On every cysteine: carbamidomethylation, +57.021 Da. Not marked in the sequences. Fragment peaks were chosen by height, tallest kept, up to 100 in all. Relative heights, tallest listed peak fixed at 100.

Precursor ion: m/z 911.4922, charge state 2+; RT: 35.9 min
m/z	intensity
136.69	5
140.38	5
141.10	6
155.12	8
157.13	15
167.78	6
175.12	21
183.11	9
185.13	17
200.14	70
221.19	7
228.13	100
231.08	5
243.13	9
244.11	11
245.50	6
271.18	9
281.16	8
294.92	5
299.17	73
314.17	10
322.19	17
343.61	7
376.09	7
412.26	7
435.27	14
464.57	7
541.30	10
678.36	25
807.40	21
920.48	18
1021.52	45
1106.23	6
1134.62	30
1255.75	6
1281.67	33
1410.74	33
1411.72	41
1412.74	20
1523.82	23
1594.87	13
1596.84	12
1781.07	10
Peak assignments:
y1: 175.12
y2: 322.19
y3: 435.27
y5: 678.36
y6: 807.40
y7: 920.48
y8: 1021.52
y9: 1134.62
y10: 1281.67
y11: 1410.74
y12: 1523.82
y13: 1594.87
b2: 228.13
b3: 299.17
b4: 412.26
b5: 541.30
b3-H2O: 281.16
a2: 200.14
a3: 271.18
int IA-CO: 157.13
int IA: 185.13
int IE: 243.13
int AIE: 314.17
Putative peptide: NIAIEFLTLENEIFR
Reliability: almost certain, 99%
Modifications: none | Explained intensity: 77% | Bond coverage: 12 of 14 | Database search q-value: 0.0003

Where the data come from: The specimen is from Homo sapiens. Sample details: run type: fraction series; strain: 143B osteosarcoma-derived cybrid; genotype: lacking mitochondrial MT-CO1 (Cox1); extract: blue-native gel slice, in-gel tryptic digest; fraction: 36. Peptides were produced with trypsin as the protease. Which instrument and fragmentation? Q Exactive and HCD.